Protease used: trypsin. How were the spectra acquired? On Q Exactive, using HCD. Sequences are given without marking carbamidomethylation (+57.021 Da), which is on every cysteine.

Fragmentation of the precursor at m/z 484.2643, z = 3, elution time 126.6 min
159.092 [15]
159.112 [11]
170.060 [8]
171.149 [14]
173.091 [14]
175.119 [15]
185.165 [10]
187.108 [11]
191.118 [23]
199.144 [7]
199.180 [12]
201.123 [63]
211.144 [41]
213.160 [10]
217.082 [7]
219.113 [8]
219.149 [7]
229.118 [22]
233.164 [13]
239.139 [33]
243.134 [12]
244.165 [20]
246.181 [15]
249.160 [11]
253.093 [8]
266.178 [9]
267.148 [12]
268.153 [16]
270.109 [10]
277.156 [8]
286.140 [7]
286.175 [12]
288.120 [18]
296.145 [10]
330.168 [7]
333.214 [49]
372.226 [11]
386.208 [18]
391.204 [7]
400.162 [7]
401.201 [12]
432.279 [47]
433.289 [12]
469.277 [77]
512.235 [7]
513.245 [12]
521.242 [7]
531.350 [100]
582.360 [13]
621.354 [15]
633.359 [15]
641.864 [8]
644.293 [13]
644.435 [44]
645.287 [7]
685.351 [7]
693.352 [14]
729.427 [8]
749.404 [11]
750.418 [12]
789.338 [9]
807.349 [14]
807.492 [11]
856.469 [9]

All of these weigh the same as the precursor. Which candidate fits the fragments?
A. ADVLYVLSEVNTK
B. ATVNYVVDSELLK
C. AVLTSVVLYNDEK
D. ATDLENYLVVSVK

D, ATDLENYLVVSVK. The number of matched b and y ions is 1 for A, 2 for B, 0 for C and 12 for D.

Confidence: 0.99
Peaks accounted for:
m/z 246.18: y2
m/z 333.21: y3
m/z 432.28: y4
m/z 531.35: y5
m/z 266.18: y5++
m/z 644.44: y6
m/z 807.49: y7
m/z 173.09: b2
m/z 288.12: b3
m/z 401.20: b4
m/z 644.29: b6
m/z 807.35: b7
m/z 270.11: b3-H2O
m/z 512.24: b5-H2O
m/z 789.34: b7-H2O
m/z 286.18: int VVS
m/z 330.17: int TDL